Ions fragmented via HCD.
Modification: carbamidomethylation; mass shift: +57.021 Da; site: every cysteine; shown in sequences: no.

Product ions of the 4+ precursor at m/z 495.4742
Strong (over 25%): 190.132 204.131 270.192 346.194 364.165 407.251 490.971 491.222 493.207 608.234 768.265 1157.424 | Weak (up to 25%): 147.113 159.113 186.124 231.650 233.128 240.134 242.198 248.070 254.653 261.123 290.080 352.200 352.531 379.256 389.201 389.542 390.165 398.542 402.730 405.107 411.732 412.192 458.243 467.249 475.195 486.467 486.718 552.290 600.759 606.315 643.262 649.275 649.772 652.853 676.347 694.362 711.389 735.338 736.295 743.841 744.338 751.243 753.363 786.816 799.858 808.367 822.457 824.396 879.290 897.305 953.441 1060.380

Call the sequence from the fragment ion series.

The uncharged mass of the precursor at m/z 495.4742 (4+) is 1977.868 Da.

y series, C-terminal residue first, counted from water plus a proton (19.018):
y1 147.113: +128.095 = K
y2 204.131: +57.018 = G
y3 364.165: +160.034 = C(+57.02)
y4 493.207: +129.042 = E
y5 608.234: +115.027 = D
y6 768.265: +160.031 = C(+57.02)
y7 897.305: +129.040 = E
y8 1060.380: +163.075 = Y
y9 1157.424: +97.044 = P
From the end of the y ladder to the whole peptide (MH+): 821.45 = a gap of unknown composition

Beginning at a proton (1.007), read the b ions from the N-terminus:
b2 270.192: +269.185 = a gap that fits L/I + R (order open)
b3 407.251: +137.059 = H
b? 694.362: +287.111 = a gap that fits T + W (order open)
b? 822.457: +128.095 = K

Together the steps give (269.185 Da)H(287.111 Da)KPYECDECGK, with each open stretch written as its mass.

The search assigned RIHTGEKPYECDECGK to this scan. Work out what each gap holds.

RI weighs 269.185, for the gap of 269.185.
TGE weighs 287.112, for the gap of 287.111.
Calculated mass 1977.867 Da; observed 1977.868 Da.

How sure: confident
Explained peaks: 491.222 (prec-NH3^4) | 490.971 (prec-H2O^4) | 768.265 (y6) | 407.251 (b3) | 1157.424 (y9) | 608.234 (y5) | 204.131 (y2) | 364.165 (y3) | 270.192 (b2) | 493.207 (y4) | 897.305 (y7) | 694.362 (b6) | 475.195 (y4-H2O) | 233.128 (int(PY-CO)) | 242.198 (a2) | 879.290 (y7-H2O) | 352.200 (int(IHT)) | 744.338 (b12^2 13C) | 676.347 (b6-H2O) | 786.816 (y13^2) | 147.113 (y1) | 736.295 (y12^2) | 379.256 (a3) | 1060.380 (y8) | 822.457 (b7) | 254.653 (b4^2) | 390.165 (int(PYE)) | 261.123 (int(PY)) | 743.841 (b12^2) | 405.107 (int(ECD)) | 606.315 (b10^2) | 402.730 (b7-H2O^2) | 808.367 (b13^2) | 751.243 (y6-NH3) | 186.124 (y2-H2O) | 643.262 (y10^2) | 290.080 (int(EC)) | 411.732 (b7^2)